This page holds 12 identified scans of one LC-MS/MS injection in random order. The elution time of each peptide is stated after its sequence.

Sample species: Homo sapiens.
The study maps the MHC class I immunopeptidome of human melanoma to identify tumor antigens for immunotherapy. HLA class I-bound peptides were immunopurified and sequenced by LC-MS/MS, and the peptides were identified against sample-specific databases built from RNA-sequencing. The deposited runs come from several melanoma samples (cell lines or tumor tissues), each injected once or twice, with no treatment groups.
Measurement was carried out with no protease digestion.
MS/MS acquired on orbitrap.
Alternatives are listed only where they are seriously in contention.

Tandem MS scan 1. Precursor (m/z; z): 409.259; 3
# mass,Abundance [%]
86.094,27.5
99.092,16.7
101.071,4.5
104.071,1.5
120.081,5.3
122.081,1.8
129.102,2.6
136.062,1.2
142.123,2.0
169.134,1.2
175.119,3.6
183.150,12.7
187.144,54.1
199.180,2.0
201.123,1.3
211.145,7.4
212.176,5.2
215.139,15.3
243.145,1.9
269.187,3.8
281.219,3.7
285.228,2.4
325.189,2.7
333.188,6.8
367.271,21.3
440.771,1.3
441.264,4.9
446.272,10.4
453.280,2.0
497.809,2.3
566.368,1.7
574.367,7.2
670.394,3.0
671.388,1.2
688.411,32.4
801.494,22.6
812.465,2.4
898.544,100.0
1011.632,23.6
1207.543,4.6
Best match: TIIPLNKISAR, probability 0.99
Peak assignments:
175.119 y1
333.188 y3
446.272 y4
574.367 y5
688.411 y6
801.494 y7
898.544 y8
1011.632 y9
215.139 b2
670.394 y6-H2O
671.388 y6-NH3
440.771 y8-H2O²⁺
441.264 y8-NH3²⁺
497.809 y9-NH3²⁺
187.144 a2
183.150 int. IP-CO
201.123 int. IS
211.145 int. IP
243.145 int. NK
325.189 int. PLN
453.280 int. PLNK
566.368 int. PLNKI
Elution time: 59.7 minutes

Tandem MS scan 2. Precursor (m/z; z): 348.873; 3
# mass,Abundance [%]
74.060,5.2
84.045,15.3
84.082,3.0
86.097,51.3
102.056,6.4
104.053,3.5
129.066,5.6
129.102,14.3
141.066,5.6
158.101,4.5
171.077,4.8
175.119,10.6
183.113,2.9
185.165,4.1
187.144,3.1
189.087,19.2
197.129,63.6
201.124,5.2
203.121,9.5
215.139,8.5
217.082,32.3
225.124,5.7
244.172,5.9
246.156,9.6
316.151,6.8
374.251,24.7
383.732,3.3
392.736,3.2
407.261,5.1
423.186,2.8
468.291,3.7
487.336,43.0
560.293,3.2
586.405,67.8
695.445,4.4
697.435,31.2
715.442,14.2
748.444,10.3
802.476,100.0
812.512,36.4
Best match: ELSEVLKAR, probability 0.99
Peak assignments:
175.119 y1
246.156 y2
374.251 y3
487.336 y4
244.172 y4²⁺
586.405 y5
715.442 y6
802.476 y7
697.435 y6-H2O
392.736 y7-H2O²⁺
225.124 b2-H2O
102.056 a1
215.139 a2
183.113 int. LS-H2O
189.087 int. SE-CO
201.124 int. LS
217.082 int. SE
316.151 int. SEV
84.045 imm(E-H2O)
84.082 imm(K-NH3)
86.097 imm(L/I)
Elution time: 45.1 minutes

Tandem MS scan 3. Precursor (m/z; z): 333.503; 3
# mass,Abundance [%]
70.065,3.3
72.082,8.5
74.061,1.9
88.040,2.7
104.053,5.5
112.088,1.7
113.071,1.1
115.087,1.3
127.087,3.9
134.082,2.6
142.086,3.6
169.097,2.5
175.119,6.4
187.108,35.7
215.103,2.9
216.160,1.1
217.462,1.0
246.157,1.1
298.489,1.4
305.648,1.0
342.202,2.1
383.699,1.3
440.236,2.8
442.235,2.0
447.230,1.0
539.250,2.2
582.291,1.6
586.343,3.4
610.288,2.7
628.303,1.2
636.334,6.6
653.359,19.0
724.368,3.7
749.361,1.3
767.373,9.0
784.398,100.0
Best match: DVMGRGHAR, probability 0.99
Peak assignments:
175.119 y1
246.157 y2
440.236 y4
653.359 y6
784.398 y7
442.235 y8²⁺
215.103 b2
636.334 y6-NH3
767.373 y7-NH3
88.040 a1
187.108 a2
72.082 imm(V)
104.053 imm(M)
112.088 imm(R-NH3)
Elution time: 14.9 minutes

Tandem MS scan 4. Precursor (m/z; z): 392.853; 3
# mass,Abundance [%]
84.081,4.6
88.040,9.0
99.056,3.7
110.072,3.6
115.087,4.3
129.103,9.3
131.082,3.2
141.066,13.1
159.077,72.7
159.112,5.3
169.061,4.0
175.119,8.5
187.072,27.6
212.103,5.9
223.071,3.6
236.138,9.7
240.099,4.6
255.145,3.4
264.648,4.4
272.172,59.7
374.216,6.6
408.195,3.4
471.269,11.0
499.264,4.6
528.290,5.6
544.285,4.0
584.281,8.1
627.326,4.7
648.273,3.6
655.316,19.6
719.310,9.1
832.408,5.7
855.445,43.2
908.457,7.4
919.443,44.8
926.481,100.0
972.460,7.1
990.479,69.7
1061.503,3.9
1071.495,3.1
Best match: DAASQRM[+15.9949]EPR, probability 0.99
Peak assignments:
175.119 y1
272.172 y2
832.408 y6
919.443 y7
990.479 y8
187.072 b2
255.145 y2-NH3
408.195 y6-NH3²⁺
855.445 y7-CH4SO
926.481 y8-CH4SO
972.460 y8-H2O
169.061 b2-H2O
240.099 b3-H2O
88.040 a1
159.077 a2
Elution time: 14.6 minutes

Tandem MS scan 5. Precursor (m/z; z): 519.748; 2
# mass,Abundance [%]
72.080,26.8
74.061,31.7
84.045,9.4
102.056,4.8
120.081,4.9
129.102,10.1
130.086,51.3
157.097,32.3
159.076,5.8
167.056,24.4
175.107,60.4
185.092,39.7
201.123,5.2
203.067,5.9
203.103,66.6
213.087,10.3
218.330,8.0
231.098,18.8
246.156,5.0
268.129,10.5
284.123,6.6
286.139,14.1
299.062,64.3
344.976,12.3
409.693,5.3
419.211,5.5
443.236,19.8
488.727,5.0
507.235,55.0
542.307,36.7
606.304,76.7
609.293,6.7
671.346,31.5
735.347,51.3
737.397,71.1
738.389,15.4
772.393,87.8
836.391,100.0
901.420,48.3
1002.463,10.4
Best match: TTTEVNM[+15.9949]AR, probability 0.99
Peak assignments:
246.156 y2
507.235 y4
606.304 y5
735.347 y6
836.391 y7
203.103 b2
443.236 y4-CH4SO
542.307 y5-CH4SO
671.346 y6-CH4SO
772.393 y7-CH4SO
409.693 y7-H2O²⁺
185.092 b2-H2O
286.139 b3-H2O
74.061 a1
175.107 a2
213.087 int. TE-H2O
231.098 int. TE
72.080 imm(V)
84.045 imm(E-H2O)
102.056 imm(E)
Elution time: 18.9 minutes

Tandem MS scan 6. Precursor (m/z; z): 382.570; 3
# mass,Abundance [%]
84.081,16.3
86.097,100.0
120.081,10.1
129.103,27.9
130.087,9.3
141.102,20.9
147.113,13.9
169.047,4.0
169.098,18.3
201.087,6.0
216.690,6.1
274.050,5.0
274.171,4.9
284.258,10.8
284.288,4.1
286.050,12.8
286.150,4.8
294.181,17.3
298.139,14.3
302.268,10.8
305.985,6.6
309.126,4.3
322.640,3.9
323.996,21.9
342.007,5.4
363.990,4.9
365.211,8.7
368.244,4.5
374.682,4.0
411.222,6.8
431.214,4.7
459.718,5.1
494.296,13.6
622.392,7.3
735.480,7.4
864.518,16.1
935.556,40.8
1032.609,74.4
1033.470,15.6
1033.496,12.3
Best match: LPAELKSIFK, probability 0.99
Peak assignments:
147.113 y1
294.181 y2
494.296 y4
622.392 y5
735.480 y6
368.244 y6²⁺
864.518 y7
935.556 y8
1032.609 y9
411.222 b4
129.103 y1-H2O
130.087 y1-NH3
141.102 int. PA-CO
169.098 int. PA
201.087 int. AE
298.139 int. PAE
84.081 imm(K-NH3)
86.097 imm(L/I)
120.081 imm(F)
Elution time: 70.6 minutes

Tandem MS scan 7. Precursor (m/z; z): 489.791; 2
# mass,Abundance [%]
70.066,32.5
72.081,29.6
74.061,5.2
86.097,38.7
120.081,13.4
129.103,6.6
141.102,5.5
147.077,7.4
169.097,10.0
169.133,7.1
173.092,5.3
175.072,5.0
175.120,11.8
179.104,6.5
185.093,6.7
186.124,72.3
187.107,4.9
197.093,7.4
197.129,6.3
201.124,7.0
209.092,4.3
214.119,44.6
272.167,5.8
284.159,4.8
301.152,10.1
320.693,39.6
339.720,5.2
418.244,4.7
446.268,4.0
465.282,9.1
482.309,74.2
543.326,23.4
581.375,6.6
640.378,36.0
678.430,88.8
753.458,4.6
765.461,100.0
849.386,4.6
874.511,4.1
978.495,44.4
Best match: NVSPVPPLR, probability 0.99
Peak assignments:
175.120 y1
482.309 y4
581.375 y5
678.430 y6
339.720 y6²⁺
765.461 y7
214.119 b2
301.152 b3
465.282 y4-NH3
197.093 b2-NH3
186.124 a2
169.097 int. VS-H2O
169.133 int. PV-CO
185.093 int. SP
187.107 int. VS
197.129 int. PV
284.159 int. VSP
70.066 imm(P)
72.081 imm(V)
86.097 imm(L/I)
Elution time: 54.1 minutes

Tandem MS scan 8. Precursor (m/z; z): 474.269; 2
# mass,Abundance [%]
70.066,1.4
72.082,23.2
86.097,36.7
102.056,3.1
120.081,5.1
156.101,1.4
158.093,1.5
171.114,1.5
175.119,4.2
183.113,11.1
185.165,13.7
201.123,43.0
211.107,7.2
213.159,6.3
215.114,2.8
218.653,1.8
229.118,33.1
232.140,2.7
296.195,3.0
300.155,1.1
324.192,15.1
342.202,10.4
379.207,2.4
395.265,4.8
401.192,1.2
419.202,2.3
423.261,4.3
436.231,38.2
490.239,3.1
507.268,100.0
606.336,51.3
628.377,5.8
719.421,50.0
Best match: EVLVAGFGR, probability 0.99
Peak assignments:
175.119 y1
232.140 y2
379.207 y3
436.231 y4
507.268 y5
606.336 y6
719.421 y7
229.118 b2
342.202 b3
158.093 y1-NH3
215.114 y2-NH3
419.202 y4-NH3
490.239 y5-NH3
211.107 b2-H2O
324.192 b3-H2O
423.261 b4-H2O
102.056 a1
201.123 a2
171.114 int. VA
185.165 int. VL-CO
213.159 int. VL
72.082 imm(V)
86.097 imm(L/I)
120.081 imm(F)
Elution time: 62.8 minutes

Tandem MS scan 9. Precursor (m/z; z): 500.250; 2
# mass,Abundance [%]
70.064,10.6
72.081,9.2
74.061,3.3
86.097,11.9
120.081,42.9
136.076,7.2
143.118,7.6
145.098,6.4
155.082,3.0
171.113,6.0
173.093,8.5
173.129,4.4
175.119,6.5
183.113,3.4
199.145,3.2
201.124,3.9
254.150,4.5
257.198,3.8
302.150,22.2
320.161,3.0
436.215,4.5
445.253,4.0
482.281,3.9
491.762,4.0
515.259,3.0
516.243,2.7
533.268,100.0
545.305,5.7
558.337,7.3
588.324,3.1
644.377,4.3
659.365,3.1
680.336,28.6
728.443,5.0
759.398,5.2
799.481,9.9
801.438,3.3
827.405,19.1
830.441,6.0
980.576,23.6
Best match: ATFFPSSSR, probability 0.99
Peak assignments:
175.119 y1
436.215 y4
533.268 y5
680.336 y6
827.405 y7
173.093 b2
320.161 b3
515.259 y5-H2O
516.243 y5-NH3
155.082 b2-H2O
302.150 b3-H2O
145.098 a2
70.064 imm(P)
74.061 imm(T)
120.081 imm(F)
Elution time: 52.7 minutes

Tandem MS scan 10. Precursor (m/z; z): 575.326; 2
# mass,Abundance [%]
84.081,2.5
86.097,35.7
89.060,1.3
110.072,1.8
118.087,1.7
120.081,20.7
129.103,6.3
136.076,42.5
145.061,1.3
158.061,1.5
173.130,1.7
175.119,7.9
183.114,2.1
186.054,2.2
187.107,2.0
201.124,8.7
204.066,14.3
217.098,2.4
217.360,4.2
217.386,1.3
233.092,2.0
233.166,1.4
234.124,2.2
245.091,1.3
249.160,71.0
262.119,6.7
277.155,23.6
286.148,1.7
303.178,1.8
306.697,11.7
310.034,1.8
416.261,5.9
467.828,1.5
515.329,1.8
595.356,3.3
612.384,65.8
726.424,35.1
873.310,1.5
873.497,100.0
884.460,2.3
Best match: YIFNPVLQR, probability 0.99
Peak assignments:
175.119 y1
303.178 y2
416.261 y3
515.329 y4
612.384 y5
306.697 y5²⁺
726.424 y6
873.497 y7
277.155 b2
595.356 y5-NH3
249.160 a2
234.124 int. FN-CO
262.119 int. FN
86.097 imm(L/I)
120.081 imm(F)
136.076 imm(Y)
Elution time: 74.0 minutes

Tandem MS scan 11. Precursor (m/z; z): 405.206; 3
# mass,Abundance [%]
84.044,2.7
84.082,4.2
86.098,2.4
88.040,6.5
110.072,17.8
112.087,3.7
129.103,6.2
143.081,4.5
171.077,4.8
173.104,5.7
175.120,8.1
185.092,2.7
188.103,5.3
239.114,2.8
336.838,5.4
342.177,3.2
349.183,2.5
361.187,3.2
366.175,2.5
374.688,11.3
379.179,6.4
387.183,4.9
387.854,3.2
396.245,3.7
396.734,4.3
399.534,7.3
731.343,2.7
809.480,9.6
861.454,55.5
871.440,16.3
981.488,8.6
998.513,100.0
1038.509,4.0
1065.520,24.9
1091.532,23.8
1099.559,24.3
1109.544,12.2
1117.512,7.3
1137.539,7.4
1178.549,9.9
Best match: NTHLNRESSR, probability 0.99
Peak assignments:
175.120 y1
349.183 y3
374.688 y6²⁺
861.454 y7
998.513 y8
1099.559 y9
731.343 y6-NH3
366.175 y6-NH3²⁺
981.488 y8-NH3
188.103 a2
399.534 p-NH3³⁺
239.114 int. TH
84.044 imm(E-H2O)
86.098 imm(L/I)
110.072 imm(H)
112.087 imm(R-NH3)
Elution time: 11.2 minutes

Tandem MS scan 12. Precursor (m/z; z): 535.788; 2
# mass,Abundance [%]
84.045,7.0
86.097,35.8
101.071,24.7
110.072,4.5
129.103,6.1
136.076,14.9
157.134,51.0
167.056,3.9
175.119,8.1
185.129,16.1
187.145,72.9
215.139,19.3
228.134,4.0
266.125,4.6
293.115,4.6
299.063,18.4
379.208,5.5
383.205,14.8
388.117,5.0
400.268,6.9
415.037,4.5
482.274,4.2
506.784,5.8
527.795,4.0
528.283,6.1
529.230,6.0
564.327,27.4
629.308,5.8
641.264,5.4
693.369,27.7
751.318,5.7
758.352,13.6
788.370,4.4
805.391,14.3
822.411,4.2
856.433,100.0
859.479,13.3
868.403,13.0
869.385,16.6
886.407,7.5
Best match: TIYEGKFGR, probability 0.90
Peak assignments:
175.119 y1
379.208 y3
564.327 y5
693.369 y6
856.433 y7
215.139 b2
822.411 b7-NH3
187.145 a2
293.115 int. YE
84.045 imm(E-H2O)
86.097 imm(L/I)
136.076 imm(Y)
Probably co-isolated: ALQEM[+15.9949]VHQV, charge 2, m/z 535.77; its peaks: b2 185.129, y3 383.205, y4 482.274, y5 629.308, y6 758.352, y7 886.407
Elution time: 39.4 minutes